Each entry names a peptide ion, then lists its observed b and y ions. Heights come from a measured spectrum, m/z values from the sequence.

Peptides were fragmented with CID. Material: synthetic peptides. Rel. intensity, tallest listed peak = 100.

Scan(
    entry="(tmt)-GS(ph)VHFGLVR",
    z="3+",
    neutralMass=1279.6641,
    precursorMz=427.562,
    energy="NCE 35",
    msms={
    591.361: (100, "y5"),
    345.662: (56, "b4²⁺"),
    444.293: (52, "y4"),
    414.248: (39, "y7²⁺"),
    364.714: (26, "y6²⁺"),
    504.249: (13, "b7²⁺"),
    454.190: (11, "b2"),
    419.197: (10, "b5²⁺"),
    553.258: (7, "b3"),
    274.187: (5, "y2"),
    447.707: (5, "b6²⁺"),
    175.119: (4, "y1"),
    690.317: (4, "b4"),
    387.271: (3, "y3"),
    287.192: (2, "b1")
}
)

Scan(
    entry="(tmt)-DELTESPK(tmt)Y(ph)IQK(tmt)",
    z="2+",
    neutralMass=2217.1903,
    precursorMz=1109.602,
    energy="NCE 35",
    msms={
    817.414: (100, "b5"),
    1401.791: (91, "y7"),
    1314.759: (58, "y6"),
    904.446: (53, "b6"),
    937.507: (36, "y11²⁺"),
    474.240: (31, "b2"),
    587.324: (28, "b3"),
    345.197: (24, "b1"),
    688.371: (22, "b4"),
    504.334: (19, "y2"),
    617.418: (19, "y3"),
    376.276: (18, "y1"),
    1631.881: (18, "y9"),
    701.399: (16, "y7²⁺"),
    1744.965: (15, "y10"),
    860.448: (14, "y4"),
    872.986: (14, "y10²⁺"),
    921.968: (14, "b11²⁺"),
    1842.929: (14, "b11"),
    1217.706: (13, "y5"),
    1358.757: (12, "b8"),
    1714.870: (11, "b10"),
    816.444: (10, "y9²⁺"),
    1874.008: (10, "y11"),
    657.883: (9, "y6²⁺"),
    1601.786: (8, "b9"),
    857.939: (7, "b10²⁺"),
    1530.833: (4, "y8"),
    801.397: (3, "b9²⁺"),
    1001.499: (3, "b7"),
    679.882: (2, "b8²⁺")
}
)

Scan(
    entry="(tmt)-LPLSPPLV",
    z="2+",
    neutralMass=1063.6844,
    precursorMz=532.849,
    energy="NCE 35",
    msms={
    640.423: (100, "b4"),
    425.276: (93, "y4"),
    553.391: (13, "b3"),
    512.308: (11, "y5"),
    328.223: (3, "y3"),
    343.254: (3, "b1"),
    722.445: (3, "y7"),
    947.613: (3, "b7"),
    737.476: (1, "b5")
}
)

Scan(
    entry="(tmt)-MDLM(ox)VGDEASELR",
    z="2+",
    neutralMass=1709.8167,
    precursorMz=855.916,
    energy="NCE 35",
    msms={
    704.357: (100, "y6"),
    476.238: (70, "b2"),
    1007.474: (59, "b7"),
    1235.594: (43, "y11"),
    575.315: (30, "y5"),
    1423.628: (28, "b11"),
    288.203: (25, "y2"),
    876.406: (19, "y8"),
    1136.516: (19, "b8"),
    736.357: (17, "b4"),
    589.322: (16, "b3"),
    835.426: (15, "b5"),
    975.474: (14, "y9"),
    1350.621: (10, "y12"),
    1536.712: (10, "b12"),
    361.211: (8, "b1"),
    1122.510: (8, "y10"),
    1207.554: (6, "b9"),
    417.246: (4, "y3"),
    504.278: (4, "y4"),
    819.384: (4, "y7"),
    892.447: (4, "b6"),
    561.758: (3, "y10²⁺"),
    1294.586: (3, "b10"),
    488.241: (2, "y9²⁺"),
    618.300: (2, "y11²⁺")
}
)

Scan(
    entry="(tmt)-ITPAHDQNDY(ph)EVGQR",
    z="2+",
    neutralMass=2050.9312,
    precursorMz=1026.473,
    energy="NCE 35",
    msms={
    864.478: (100, "b6"),
    1221.606: (70, "b9"),
    831.340: (61, "y6"),
    946.367: (54, "y7"),
    444.302: (40, "b2"),
    1608.644: (35, "y13"),
    855.349: (24, "y14²⁺"),
    992.536: (22, "b7"),
    749.451: (21, "b5"),
    1303.495: (20, "y10"),
    1511.591: (20, "y12"),
    343.254: (16, "b1"),
    1440.554: (16, "y11"),
    459.267: (15, "y4"),
    612.392: (15, "b4"),
    804.826: (14, "y13²⁺"),
    846.877: (14, "b12²⁺"),
    797.343: (13, "b11²⁺"),
    1709.692: (13, "y14"),
    939.417: (12, "b14²⁺"),
    1106.579: (10, "b8"),
    1593.678: (9, "b11"),
    720.781: (8, "y11²⁺"),
    1060.410: (8, "y8"),
    1692.747: (8, "b12"),
    1877.827: (8, "b14"),
    473.687: (7, "y7²⁺"),
    1188.468: (7, "y9"),
    732.822: (6, "b10²⁺"),
    756.299: (5, "y12²⁺"),
    588.310: (4, "y5"),
    360.199: (3, "y3"),
    594.738: (3, "y9²⁺"),
    875.388: (3, "b13²⁺"),
    303.178: (2, "y2"),
    530.708: (2, "y8²⁺"),
    541.355: (2, "b3"),
    611.307: (2, "b9²⁺"),
    652.251: (2, "y10²⁺"),
    1464.636: (2, "b10"),
    1749.768: (2, "b13"),
    553.793: (1, "b8²⁺")
}
)

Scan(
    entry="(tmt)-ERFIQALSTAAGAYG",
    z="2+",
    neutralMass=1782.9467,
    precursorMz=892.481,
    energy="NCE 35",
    msms={
    737.914: (100, "b12²⁺"),
    773.433: (76, "b13²⁺"),
    854.965: (60, "b14²⁺"),
    709.404: (46, "b11²⁺"),
    673.885: (30, "b10²⁺"),
    638.367: (15, "b9²⁺"),
    1087.646: (15, "b7"),
    544.327: (7, "b7²⁺"),
    1346.763: (7, "b10"),
    587.843: (6, "b8²⁺"),
    775.466: (6, "b4"),
    903.525: (5, "b5"),
    974.562: (5, "b6"),
    1174.678: (5, "b8"),
    1417.800: (5, "b11"),
    1275.726: (4, "b9"),
    1545.859: (4, "b13"),
    662.382: (2, "b3"),
    810.399: (2, "y9"),
    1474.822: (2, "b12"),
    359.213: (1, "b1"),
    438.198: (1, "y5"),
    515.314: (1, "b2"),
    697.315: (1, "y8"),
    1425.749: (1, "y14")
}
)

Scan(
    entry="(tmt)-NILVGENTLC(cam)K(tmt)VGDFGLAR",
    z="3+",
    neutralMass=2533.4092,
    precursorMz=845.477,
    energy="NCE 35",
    msms={
    986.551: (100, "b14²⁺"),
    563.330: (73, "y5"),
    1039.567: (19, "y17²⁺"),
    570.381: (17, "b3"),
    933.491: (17, "y15²⁺"),
    669.450: (16, "b4"),
    457.297: (12, "b2"),
    900.526: (12, "b12²⁺"),
    1096.109: (11, "y18²⁺"),
    344.213: (10, "b1"),
    1180.656: (9, "b18²⁺"),
    1191.705: (9, "y9"),
    735.378: (8, "y7"),
    1088.595: (8, "b16²⁺"),
    855.514: (6, "b6"),
    1145.137: (6, "b17²⁺"),
    783.437: (5, "y12²⁺"),
    834.447: (5, "y8"),
    676.371: (4, "y10²⁺"),
    726.471: (4, "b5"),
    969.557: (4, "b7"),
    1070.604: (4, "b8"),
    1351.735: (4, "y10"),
    596.356: (3, "y9²⁺"),
    678.357: (3, "y6"),
    732.913: (3, "y11²⁺"),
    850.992: (3, "b11²⁺"),
    1183.688: (3, "b9"),
    416.262: (2, "y4"),
    929.037: (2, "b13²⁺"),
    1060.085: (2, "b15²⁺"),
    359.240: (1, "y3"),
    904.980: (1, "y14²⁺"),
    1343.719: (1, "b10")
}
)

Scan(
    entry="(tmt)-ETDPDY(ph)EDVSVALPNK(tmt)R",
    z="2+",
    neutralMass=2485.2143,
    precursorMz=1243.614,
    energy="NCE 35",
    msms={
    575.287: (100, "b3"),
    1212.763: (44, "y9"),
    743.473: (42, "y4"),
    1911.942: (32, "y14"),
    787.367: (28, "b5"),
    907.948: (25, "y13²⁺"),
    1274.466: (25, "b8"),
    1814.889: (25, "y13"),
    927.594: (22, "y6"),
    956.474: (21, "y14²⁺"),
    856.557: (16, "y5"),
    1113.694: (15, "y8"),
    557.351: (14, "y8²⁺"),
    1699.862: (14, "y12"),
    1743.756: (12, "b13"),
    1373.535: (9, "b9"),
    1630.672: (9, "b12"),
    1159.439: (7, "b7"),
    1026.662: (6, "y7"),
    1327.790: (6, "y10"),
    1156.559: (5, "b16²⁺"),
    460.260: (4, "b2"),
    1064.512: (4, "y16²⁺"),
    359.213: (3, "b1"),
    532.377: (3, "y2"),
    672.340: (3, "b4"),
    850.435: (3, "y12²⁺"),
    1013.988: (3, "y15²⁺"),
    646.420: (2, "y3"),
    1030.397: (2, "b6"),
    1456.832: (2, "y11"),
    1559.635: (2, "b11")
}
)

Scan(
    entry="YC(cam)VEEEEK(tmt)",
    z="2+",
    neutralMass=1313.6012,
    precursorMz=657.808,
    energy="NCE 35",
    msms={
    991.515: (100, "y6"),
    892.446: (91, "y5"),
    376.276: (86, "y1"),
    634.361: (75, "y3"),
    763.404: (66, "y4"),
    505.318: (65, "y2"),
    324.101: (53, "b2"),
    552.212: (29, "b4"),
    939.340: (28, "b7"),
    423.170: (23, "b3"),
    810.297: (20, "b6"),
    681.255: (19, "b5"),
    576.276: (8, "y7²⁺"),
    496.261: (6, "y6²⁺"),
    446.727: (3, "y5²⁺"),
    382.205: (2, "y4²⁺")
}
)

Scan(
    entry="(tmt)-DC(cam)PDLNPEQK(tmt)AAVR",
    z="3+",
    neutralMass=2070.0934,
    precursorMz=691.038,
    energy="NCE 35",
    msms={
    677.904: (100, "y10²⁺"),
    717.307: (51, "b4"),
    564.340: (32, "y8²⁺"),
    863.959: (26, "y13²⁺"),
    899.464: (19, "b12²⁺"),
    783.944: (17, "y12²⁺"),
    948.998: (17, "b13²⁺"),
    944.435: (13, "b6"),
    451.293: (10, "y6²⁺"),
    345.224: (9, "y3"),
    505.228: (9, "b2"),
    621.362: (6, "y9²⁺"),
    830.392: (6, "b5"),
    274.187: (5, "y2"),
    735.417: (4, "y11²⁺"),
    1127.673: (4, "y8"),
    828.427: (3, "b10²⁺"),
    901.578: (3, "y6"),
    1170.530: (3, "b8"),
    515.814: (2, "y7²⁺"),
    773.519: (2, "y5"),
    416.262: (1, "y4"),
    602.281: (1, "b3")
}
)

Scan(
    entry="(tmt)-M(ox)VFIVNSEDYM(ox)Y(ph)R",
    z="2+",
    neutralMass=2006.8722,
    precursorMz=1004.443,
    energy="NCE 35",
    msms={
    972.317: (100, "y6"),
    728.247: (8, "y4"),
    1280.639: (6, "b9"),
    835.495: (3, "b5"),
    949.538: (3, "b6"),
    1173.392: (3, "y8"),
    1272.460: (3, "y9"),
    377.206: (2, "b1"),
    476.274: (2, "b2"),
    623.342: (2, "b3"),
    736.427: (2, "b4"),
    843.274: (2, "y5"),
    1059.349: (2, "y7"),
    1165.612: (2, "b8"),
    1385.544: (2, "y10"),
    1532.613: (2, "y11"),
    1631.681: (1, "y12")
}
)

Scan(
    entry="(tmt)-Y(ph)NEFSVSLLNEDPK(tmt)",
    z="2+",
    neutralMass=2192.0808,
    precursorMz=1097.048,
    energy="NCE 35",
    msms={
    473.200: (100, "b1"),
    1720.767: (90, "b12"),
    1057.609: (37, "y7"),
    1144.641: (14, "y8"),
    1362.654: (10, "b9"),
    376.276: (9, "y1"),
    831.441: (8, "y5"),
    944.525: (8, "y6"),
    1049.454: (7, "b6"),
    863.354: (6, "b4"),
    1330.742: (6, "y10"),
    1477.810: (6, "y11"),
    1605.740: (6, "b11"),
    1606.853: (6, "y12"),
    716.285: (5, "b3"),
    1476.697: (5, "b10"),
    588.355: (4, "y3"),
    587.243: (3, "b2"),
    717.398: (3, "y4"),
    950.386: (3, "b5"),
    1136.486: (2, "b7"),
    1243.710: (2, "y9"),
    1249.570: (2, "b8"),
    860.951: (1, "y13²⁺"),
    1817.820: (1, "b13")
}
)

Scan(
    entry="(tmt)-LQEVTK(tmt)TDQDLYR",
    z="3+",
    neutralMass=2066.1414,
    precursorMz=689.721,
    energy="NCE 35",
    msms={
    808.948: (100, "b10²⁺"),
    451.266: (51, "y3"),
    809.379: (29, "y6"),
    947.022: (27, "b12²⁺"),
    865.490: (24, "b11²⁺"),
    600.355: (14, "b3"),
    734.404: (13, "y10²⁺"),
    862.954: (13, "y12²⁺"),
    579.368: (12, "b6²⁺"),
    694.352: (12, "y5"),
    800.472: (10, "b5"),
    343.254: (8, "b1"),
    910.427: (7, "y7"),
    629.892: (6, "b7²⁺"),
    471.313: (5, "b2"),
    798.925: (5, "y11²⁺"),
    699.424: (4, "b4"),
    751.435: (4, "b9²⁺"),
    338.182: (2, "y2"),
    634.346: (2, "y8²⁺"),
    566.293: (1, "y4")
}
)

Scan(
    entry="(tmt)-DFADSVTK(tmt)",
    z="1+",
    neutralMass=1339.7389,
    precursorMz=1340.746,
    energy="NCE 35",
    msms={
    996.556: (100, "y7"),
    663.424: (88, "y4"),
    678.330: (58, "b4"),
    765.362: (20, "b5"),
    864.430: (20, "b6"),
    477.323: (19, "y2"),
    965.478: (18, "b7"),
    778.451: (11, "y5"),
    563.303: (7, "b3"),
    849.488: (7, "y6"),
    576.392: (5, "y3"),
    492.266: (4, "b2"),
    376.276: (2, "y1")
}
)